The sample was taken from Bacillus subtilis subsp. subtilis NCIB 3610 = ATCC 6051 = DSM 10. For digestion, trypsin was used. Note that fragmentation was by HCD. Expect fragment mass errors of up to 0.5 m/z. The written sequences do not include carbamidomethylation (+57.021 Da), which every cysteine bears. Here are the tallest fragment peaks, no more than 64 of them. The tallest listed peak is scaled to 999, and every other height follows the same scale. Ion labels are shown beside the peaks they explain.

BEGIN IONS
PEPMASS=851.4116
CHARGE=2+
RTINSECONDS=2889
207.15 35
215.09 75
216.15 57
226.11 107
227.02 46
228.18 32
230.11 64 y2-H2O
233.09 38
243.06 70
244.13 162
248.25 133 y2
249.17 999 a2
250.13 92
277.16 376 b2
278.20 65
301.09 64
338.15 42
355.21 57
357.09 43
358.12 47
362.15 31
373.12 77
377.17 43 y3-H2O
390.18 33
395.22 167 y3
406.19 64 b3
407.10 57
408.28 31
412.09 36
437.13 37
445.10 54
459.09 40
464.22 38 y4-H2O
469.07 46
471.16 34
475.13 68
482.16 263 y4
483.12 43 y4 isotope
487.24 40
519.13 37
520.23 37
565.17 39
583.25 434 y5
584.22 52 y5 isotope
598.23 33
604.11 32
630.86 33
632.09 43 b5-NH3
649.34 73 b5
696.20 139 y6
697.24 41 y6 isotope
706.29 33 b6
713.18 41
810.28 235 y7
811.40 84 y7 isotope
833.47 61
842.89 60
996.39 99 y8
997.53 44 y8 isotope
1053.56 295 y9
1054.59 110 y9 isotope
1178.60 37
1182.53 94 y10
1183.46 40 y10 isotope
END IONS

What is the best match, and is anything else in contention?
YLENEGWNITSFTK
Reliability: 99%
Lower-ranked matches: none found

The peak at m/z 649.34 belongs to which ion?
You are looking at b5 at m/z 649.34, which corresponds to the first 5 residues (YLENE), charge 1+.

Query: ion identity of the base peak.
Ion a2 is the peak at m/z 249.17: the first 2 residues (YL), charge 1+, minus CO.

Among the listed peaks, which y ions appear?
y2, y3, y4, y5, y6, y7, y8, y9 and y10.

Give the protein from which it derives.
Transcriptional regulatory protein CssR (cssR, O32192), residues 21 to 34.